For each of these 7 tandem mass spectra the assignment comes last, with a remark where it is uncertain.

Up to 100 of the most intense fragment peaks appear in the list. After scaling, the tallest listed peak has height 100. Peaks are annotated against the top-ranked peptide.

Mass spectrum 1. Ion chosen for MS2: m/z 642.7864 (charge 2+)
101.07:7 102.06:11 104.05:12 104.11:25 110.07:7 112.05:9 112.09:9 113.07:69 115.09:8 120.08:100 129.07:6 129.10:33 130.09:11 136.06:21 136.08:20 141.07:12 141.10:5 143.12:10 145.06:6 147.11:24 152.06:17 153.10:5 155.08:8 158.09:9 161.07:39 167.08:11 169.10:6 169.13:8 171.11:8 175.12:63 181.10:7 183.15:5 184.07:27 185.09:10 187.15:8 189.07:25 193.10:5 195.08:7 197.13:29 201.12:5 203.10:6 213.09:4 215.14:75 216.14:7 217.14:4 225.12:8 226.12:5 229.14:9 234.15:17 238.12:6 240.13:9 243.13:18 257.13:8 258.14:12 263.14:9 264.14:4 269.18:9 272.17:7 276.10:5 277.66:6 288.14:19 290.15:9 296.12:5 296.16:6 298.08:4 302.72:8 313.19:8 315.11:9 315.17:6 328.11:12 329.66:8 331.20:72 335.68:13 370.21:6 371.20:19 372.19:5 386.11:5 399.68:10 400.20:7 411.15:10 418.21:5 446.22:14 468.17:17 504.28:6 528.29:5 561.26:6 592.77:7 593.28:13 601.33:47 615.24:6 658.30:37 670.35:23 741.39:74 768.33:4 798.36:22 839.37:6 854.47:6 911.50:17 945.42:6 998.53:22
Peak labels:
ion	m/z
y1	175.12
y2	290.15
y4	504.28
y5	601.33
y6	768.33
y7	839.37
b2	189.07
b3	276.10
y1-NH3	158.09
y6-H3PO4	670.35
y6-H3PO4^2	335.68
y7-H3PO4	741.39
y7-H3PO4^2	371.20
y8-H3PO4	854.47
y9-H3PO4	911.50
y10-H3PO4	998.53
b4-H2O	315.11
a2	161.07
immonium M	104.05
immonium R-NH3	112.09
Peptide candidates: {"GMSGLAS[Phospho]PTLDR": "very strong"}
Monoisotopic mass: 1283.5581 Da | Precursor mass error: +0.1 ppm | Matched intensity: 27% | Taxon: Neurospora crassa

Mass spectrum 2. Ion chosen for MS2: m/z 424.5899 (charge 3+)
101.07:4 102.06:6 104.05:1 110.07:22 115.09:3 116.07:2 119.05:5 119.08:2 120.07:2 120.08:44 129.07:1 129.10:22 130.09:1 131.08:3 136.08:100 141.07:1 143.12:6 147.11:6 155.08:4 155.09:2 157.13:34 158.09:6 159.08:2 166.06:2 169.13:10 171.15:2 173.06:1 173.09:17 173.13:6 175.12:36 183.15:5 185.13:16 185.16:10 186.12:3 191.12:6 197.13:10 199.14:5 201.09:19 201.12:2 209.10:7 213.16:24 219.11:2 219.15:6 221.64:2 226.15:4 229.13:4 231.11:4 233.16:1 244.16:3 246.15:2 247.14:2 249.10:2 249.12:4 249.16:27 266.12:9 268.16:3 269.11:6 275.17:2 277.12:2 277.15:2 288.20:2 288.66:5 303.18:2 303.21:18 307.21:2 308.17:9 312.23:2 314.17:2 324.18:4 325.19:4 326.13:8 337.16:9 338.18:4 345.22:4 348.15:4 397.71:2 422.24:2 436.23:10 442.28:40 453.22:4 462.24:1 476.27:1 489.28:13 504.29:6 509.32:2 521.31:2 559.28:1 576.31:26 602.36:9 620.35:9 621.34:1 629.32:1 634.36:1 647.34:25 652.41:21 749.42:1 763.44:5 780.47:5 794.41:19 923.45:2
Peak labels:
ion	m/z
y1	175.12
y2	246.15
y3	345.22
y4	442.28
y4^2	221.64
y6	652.41
y7	780.47
b2	185.13
b6	620.35
y1-NH3	158.09
y2-NH3	229.13
y7-NH3	763.44
a2	157.13
internal PVA	268.16
internal VAH	308.17
internal AHQ	337.16
internal VAHQ	436.23
immonium Q	101.07
immonium H	110.07
Peptide candidates: {"ALVAHQPIPVAR": "very strong"}
Monoisotopic mass: 1270.7510 Da | Precursor mass error: -2.4 ppm | Matched intensity: 29% | Taxon: Neurospora crassa

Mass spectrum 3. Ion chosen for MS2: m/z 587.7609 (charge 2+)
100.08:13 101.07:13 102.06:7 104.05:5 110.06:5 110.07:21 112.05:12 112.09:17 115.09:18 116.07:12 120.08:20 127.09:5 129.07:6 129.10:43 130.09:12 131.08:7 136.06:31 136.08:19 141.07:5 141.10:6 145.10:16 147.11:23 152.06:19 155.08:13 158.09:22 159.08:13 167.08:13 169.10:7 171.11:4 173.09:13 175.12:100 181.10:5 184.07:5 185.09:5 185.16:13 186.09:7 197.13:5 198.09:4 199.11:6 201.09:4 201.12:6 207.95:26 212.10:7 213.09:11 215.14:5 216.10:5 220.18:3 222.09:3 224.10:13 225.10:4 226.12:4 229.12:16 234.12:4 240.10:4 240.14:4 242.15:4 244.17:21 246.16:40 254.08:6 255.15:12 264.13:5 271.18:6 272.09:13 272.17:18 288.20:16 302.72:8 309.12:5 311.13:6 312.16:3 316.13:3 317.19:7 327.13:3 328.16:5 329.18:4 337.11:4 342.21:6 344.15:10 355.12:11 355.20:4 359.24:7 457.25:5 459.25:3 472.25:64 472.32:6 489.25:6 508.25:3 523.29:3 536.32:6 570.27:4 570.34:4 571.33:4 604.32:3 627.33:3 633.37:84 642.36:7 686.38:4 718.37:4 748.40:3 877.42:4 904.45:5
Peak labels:
ion	m/z
y1	175.12
y2	288.20
y4	536.32
y5	633.37
y5^2	317.19
y6	748.40
b2	173.09
y1-NH3	158.09
y2-NH3	271.18
y8-H3PO4	904.45
b2-H2O	155.08
a2	145.10
immonium R-NH3	112.09
immonium F	120.08
Peptide candidates: {"ATSS[Phospho]DPTFLR": "weak", "ATS[Phospho]SDPTFLR": "weak"}
Taxon: Neurospora crassa

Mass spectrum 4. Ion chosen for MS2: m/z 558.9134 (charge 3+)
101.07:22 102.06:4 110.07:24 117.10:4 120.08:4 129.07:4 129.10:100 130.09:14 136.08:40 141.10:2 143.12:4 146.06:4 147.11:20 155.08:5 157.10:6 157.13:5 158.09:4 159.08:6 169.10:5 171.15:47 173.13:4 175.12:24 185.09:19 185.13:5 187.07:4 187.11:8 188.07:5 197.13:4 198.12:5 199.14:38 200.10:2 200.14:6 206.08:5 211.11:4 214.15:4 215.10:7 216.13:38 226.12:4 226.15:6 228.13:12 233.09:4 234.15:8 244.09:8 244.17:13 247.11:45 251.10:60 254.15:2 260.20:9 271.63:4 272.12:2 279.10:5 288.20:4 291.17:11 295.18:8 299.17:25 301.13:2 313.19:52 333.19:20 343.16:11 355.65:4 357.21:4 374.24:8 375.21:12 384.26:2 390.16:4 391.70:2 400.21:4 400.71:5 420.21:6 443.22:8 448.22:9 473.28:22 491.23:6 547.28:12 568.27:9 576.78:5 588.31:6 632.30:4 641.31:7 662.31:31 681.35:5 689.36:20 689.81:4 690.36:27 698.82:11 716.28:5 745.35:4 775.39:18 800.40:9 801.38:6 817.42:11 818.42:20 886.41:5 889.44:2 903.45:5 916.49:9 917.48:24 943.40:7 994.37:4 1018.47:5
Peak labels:
ion	m/z
y1	147.11
y2	234.15
y3	291.17
y6	568.27
y7	681.35
y11^2	576.78
y12^2	641.31
y13^2	698.82
b2	279.10
b8	994.37
y1-H2O	129.10
y1-NH3	130.09
y2-H2O	216.13
y12-H2O^2	632.30
y13-H2O^2	689.81
a2	251.10
internal IGG	228.13
immonium E	102.06
immonium Y	136.08
Peptide candidates: {"DYDEERGEIGGYGSK": "very strong"}
Monoisotopic mass: 1673.7169 Da | Precursor mass error: +0.9 ppm | Matched intensity: 30% | Taxon: Neurospora crassa

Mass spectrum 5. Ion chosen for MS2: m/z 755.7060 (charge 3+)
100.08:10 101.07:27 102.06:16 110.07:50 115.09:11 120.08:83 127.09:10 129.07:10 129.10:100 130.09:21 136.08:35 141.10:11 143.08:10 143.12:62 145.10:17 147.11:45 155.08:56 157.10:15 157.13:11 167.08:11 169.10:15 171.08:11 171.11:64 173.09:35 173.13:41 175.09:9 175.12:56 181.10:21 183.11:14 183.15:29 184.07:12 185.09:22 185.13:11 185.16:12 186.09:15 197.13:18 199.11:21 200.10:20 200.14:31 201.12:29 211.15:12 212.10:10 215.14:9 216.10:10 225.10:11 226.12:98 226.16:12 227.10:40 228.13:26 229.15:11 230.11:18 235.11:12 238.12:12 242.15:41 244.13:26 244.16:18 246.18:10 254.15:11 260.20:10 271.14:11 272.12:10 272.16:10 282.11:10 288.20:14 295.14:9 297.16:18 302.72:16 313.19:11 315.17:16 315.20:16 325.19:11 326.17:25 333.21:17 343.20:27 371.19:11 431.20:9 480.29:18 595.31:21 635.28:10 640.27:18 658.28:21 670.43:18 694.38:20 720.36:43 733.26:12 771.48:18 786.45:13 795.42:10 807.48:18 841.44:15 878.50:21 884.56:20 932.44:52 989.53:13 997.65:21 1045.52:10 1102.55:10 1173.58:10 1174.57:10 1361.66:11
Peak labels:
ion	m/z
y1	147.11
y2	246.18
y3	333.21
y4	480.29
y5	595.31
y6	694.38
y8	878.50
b2	171.11
b3	242.15
b4	343.20
y1-H2O	129.10
y1-NH3	130.09
y2-NH3	229.15
y9-NH3	989.53
b4-H2O	325.19
a2	143.12
internal PAG	226.12
internal VAT-H2O	254.15
internal AQA	271.14
internal VAT	272.16
internal QIA	313.19
immonium Q	101.07
immonium F	120.08
Peptide candidates: {"AVATPDS[Phospho]PAGQIAQALVDFSVK": "strong"}
Monoisotopic mass: 2264.1090 Da | Precursor mass error: -5.6 ppm | Matched intensity: 35% | Taxon: Neurospora crassa

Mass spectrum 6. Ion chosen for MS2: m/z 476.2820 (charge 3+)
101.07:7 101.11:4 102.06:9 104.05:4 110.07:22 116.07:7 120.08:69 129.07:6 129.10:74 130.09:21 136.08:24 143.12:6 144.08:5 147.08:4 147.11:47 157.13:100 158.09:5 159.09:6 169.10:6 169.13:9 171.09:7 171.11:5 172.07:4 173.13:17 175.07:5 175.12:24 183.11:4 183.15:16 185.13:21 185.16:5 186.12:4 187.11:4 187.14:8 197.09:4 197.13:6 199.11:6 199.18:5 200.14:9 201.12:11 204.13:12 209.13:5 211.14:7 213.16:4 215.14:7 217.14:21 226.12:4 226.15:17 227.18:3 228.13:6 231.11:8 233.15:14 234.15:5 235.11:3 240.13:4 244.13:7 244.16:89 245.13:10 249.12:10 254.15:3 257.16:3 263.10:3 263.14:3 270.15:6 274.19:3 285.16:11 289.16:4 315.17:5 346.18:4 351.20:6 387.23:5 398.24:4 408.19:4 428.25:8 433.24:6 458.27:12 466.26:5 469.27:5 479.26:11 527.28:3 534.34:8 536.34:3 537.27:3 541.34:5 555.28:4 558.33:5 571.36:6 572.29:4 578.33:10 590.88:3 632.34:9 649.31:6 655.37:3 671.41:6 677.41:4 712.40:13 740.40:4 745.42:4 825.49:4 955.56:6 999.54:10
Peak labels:
ion	m/z
y1	147.11
y2	244.16
y5	558.33
y6	671.41
y9	955.56
y11^2	578.33
b2	185.13
y1-H2O	129.10
y1-NH3	130.09
y2-H2O	226.15
y4-H2O	469.27
b3-H2O	254.15
a2	157.13
internal LGN	285.16
internal AKD	315.17
internal LGNL	398.24
internal LAKD	428.25
immonium K	101.11
Peptide candidates: {"AISSLGNLLAKDPK": "very strong"}
Monoisotopic mass: 1425.8191 Da | Precursor mass error: +3.5 ppm | Matched intensity: 41% | Taxon: Neurospora crassa

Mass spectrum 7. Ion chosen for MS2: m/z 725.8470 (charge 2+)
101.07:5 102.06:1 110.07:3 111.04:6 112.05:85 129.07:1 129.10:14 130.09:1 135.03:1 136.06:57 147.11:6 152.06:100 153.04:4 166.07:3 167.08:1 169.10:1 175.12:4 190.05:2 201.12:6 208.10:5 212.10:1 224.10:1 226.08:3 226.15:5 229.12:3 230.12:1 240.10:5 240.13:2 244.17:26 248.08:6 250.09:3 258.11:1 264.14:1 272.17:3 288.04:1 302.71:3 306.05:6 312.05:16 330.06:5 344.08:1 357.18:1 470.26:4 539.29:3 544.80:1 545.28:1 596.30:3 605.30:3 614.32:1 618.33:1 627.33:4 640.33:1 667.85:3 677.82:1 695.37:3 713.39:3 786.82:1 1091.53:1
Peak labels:
ion	m/z
y1	147.11
y2	244.17
y4	470.26
b2	229.12
b3	357.18
b5	614.32
b6	713.39
y1-H2O	129.10
y1-NH3	130.09
y2-H2O	226.15
y5-H3PO4	539.29
y6-H3PO4	640.33
y11-H3PO4^2	627.33
b5-H2O	596.30
b6-H2O	695.37
a2	201.12
immonium Q	101.07
immonium E	102.06
Peptide candidates: {"VEQEKVTS[Phospho]PEPK": "moderate", "VEQEKVT[Phospho]SPEPK": "very weak"}
Taxon: Neurospora crassa

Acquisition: Species: Neurospora crassa. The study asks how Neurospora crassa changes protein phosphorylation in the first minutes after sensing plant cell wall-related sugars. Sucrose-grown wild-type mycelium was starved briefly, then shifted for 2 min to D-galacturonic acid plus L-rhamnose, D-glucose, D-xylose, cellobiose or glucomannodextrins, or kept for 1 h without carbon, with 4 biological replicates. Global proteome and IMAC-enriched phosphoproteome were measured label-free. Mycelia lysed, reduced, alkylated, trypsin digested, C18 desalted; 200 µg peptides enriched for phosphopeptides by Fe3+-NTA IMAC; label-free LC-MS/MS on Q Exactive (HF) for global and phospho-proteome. The proteins were cleaved with trypsin.